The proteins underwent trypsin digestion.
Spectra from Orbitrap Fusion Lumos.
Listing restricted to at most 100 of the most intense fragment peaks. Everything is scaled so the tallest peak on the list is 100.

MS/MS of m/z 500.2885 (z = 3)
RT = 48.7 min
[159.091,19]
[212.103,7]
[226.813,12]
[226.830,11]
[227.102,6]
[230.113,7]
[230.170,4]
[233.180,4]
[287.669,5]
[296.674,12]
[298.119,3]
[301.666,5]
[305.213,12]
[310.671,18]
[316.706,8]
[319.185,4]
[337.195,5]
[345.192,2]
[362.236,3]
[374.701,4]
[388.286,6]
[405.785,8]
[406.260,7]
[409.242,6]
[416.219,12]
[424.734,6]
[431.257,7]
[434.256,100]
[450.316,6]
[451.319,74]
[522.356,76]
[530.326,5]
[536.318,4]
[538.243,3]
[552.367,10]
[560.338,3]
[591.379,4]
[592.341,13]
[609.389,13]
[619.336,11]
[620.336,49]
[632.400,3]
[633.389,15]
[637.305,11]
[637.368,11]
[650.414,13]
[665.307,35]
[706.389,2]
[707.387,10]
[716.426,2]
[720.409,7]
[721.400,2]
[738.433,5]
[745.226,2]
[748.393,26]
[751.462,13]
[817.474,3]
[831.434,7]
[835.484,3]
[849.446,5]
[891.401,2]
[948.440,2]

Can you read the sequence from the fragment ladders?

With m/z 500.2885 and charge 3+, the precursor has a neutral mass of 1497.844 Da.

y series from the C-terminal end, starting value H2O + H+ (19.018):
y1 451.319: +432.301 = K(+304.21)
y2 522.356: +71.037 = A
y3 650.414: +128.058 = Q
y4 751.462: +101.048 = T
Gap from the last y ion to MH+: 747.39 = a gap, not read here

b series, read from the N-terminus, starting from a proton (1.007):
b1 434.256: +433.249 = E with the terminal +304.21
b2 620.336: +186.080 = W
b3 748.393: +128.057 = Q
b4 849.446: +101.053 = T
What is left from the last b ion to MH+ less water: 631.39 = a gap, not read here

The peptide matched here is [+304.2071]-EWQTQAK[+304.2071]; its mass is calculated as 1497.844 Da.

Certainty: 99%
Fragment assignments:
imm. W	159.091
internal QT-H2O	212.103
internal QT	230.113
intact tag	305.213
a1	406.260
y5-H2O++	431.257
b1	434.256
y1	451.319
y2	522.356
a2	592.341
b2	620.336
y3-H2O	632.400
y3-NH3	633.389
y3	650.414
b3	748.393
y4	751.462
b4-H2O	831.434
b4	849.446